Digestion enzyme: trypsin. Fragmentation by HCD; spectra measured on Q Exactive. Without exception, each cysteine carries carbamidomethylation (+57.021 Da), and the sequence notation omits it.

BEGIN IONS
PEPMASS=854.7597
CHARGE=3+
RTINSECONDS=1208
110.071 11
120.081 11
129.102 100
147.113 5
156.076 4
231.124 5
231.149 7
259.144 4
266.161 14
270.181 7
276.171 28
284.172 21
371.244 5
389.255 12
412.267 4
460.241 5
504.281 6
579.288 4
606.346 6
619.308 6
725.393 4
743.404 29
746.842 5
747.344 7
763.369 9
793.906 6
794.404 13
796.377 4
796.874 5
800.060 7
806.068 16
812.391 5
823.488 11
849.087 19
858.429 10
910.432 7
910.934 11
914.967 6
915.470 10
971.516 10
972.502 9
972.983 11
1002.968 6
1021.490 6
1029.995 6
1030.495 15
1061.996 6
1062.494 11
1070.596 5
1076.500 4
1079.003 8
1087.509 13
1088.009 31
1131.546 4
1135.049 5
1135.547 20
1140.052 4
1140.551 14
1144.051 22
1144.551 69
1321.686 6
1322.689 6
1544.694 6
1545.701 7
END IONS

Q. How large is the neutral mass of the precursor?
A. It comes to 2561.257 Da, via (m/z − 1.00728) × 3.

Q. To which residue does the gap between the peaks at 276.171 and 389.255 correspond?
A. That is a gap of 113.084, so it matches leucine or isoleucine (L/I) (residue mass 113.084).

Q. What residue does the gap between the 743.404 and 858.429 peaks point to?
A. Peak-to-peak difference 115.025; matches aspartate (D), residue mass 115.027.

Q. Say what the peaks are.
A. 147.11 y1; 284.17 y2; 412.27 y3; 606.35 y5; 743.40 y6; 858.43 y7; 971.52 y8; 1321.69 y12; 793.91 y14++; 914.97 y16++; 1030.00 y18++; 1087.51 y19++; 1144.05 y20++; 276.17 b2; 389.26 b3; 504.28 b4; 619.31 b5; 746.84 b13++; 796.38 b14++; 910.43 b16++; 1140.05 b20++; 129.10 y1-H2O; 266.16 y2-H2O; 1021.49 y18-NH3++; 1079.00 y19-NH3++; 1135.05 y20-H2O++; 1135.55 y20-NH3++; 259.14 b2-NH3; 371.24 b3-H2O; 1131.55 b20-NH3++; 849.09 precursor-NH3+++; 460.24 int HGHK; 110.07 imm(H); 120.08 imm(F); 747.34 b13++ iso1; 796.87 b14++ iso1; 910.93 b16++ iso1; 915.47 y16++ iso1; 1030.50 y18++ iso1; 1088.01 y19++ iso1; 1322.69 y12 iso1

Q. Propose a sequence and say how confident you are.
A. FKLDDDLEHQGGHVLDHGHKHK - 0.99